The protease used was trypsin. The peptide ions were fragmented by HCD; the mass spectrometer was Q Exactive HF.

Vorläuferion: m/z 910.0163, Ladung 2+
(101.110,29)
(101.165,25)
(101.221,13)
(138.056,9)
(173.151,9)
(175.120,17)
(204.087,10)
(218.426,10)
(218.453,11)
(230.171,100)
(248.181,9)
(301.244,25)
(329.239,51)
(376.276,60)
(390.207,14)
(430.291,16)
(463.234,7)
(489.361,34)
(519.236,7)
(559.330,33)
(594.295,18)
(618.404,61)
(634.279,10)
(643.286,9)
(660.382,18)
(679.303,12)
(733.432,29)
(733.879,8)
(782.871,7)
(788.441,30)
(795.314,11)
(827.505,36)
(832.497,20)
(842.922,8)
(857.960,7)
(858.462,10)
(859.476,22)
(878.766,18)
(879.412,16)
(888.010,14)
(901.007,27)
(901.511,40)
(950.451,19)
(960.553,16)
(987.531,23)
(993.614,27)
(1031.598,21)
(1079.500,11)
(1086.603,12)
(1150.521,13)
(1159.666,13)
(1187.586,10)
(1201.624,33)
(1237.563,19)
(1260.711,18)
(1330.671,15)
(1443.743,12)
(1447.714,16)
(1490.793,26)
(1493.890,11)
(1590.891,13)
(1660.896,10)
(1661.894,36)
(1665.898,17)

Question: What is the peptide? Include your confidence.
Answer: [TMT6plex]-VTETQAQVDELK[TMT6plex], confident

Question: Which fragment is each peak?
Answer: 376.276 = y1 | 489.361 = y2 | 618.404 = y3 | 733.432 = y4 | 832.497 = y5 | 960.553 = y6 | 1031.598 = y7 | 1159.666 = y8 | 1260.711 = y9 | 1490.793 = y11 | 329.239 = b1 | 430.291 = b2 | 559.330 = b3 | 660.382 = b4 | 788.441 = b5 | 859.476 = b6 | 987.531 = b7 | 1086.603 = b8 | 1201.624 = b9 | 1330.671 = b10 | 1443.743 = b11 | 301.244 = a1 | 901.007 = parent-H2O 2+ | 901.511 = parent-NH3 2+ | 230.171 = cleaved tag